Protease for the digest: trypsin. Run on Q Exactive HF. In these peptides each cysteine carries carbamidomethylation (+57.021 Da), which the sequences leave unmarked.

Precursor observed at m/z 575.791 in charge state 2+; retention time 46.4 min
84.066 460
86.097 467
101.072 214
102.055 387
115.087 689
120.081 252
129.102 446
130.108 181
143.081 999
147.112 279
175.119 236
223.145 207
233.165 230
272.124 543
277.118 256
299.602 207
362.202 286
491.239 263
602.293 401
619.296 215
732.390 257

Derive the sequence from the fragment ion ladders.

Precursor: m/z 575.791; charge: 2+; neutral mass: 1149.567 Da.

y series (read from the C-terminus; start 19.018, water plus a proton):
y1 147.112: +128.094 = K
y3 362.202: +215.090 = maybe N + T, or Q + S; order not shown
y4 491.239: +129.037 = E
y5 619.296: +128.057 = Q
y6 732.390: +113.094 = L/I
Mass difference, last y ion to MH+: 418.18 = unidentified residues

b ions in order from the N-terminus, measured from a proton (1.007):
b2 143.081: +142.074 = maybe A + A
b3 272.124: +129.043 = E

Joining the ladders at b 272.124 and y 732.390: 147.07 = F

Sequence with mass gaps: [142.074 Da]EFLQE[215.090 Da]K. I and L are not distinguished.

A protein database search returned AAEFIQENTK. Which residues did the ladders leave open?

142.074 Da is AA, whose residues add up to 142.074.
215.090 Da is NT, whose residues add up to 215.091.
Its calculated mass is 1149.567 Da, and the precursor gives 1149.567.

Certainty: 99%
Marked peaks: immonium L/I (86.097); immonium Q (101.072); immonium E (102.055); a2 (115.087); immonium F (120.081); y1-H2O (129.102); b2 (143.081); y1 (147.112); b3 (272.124); EF internal (277.118); y3 (362.202); y4 (491.239); y5 (619.296); y6 (732.390)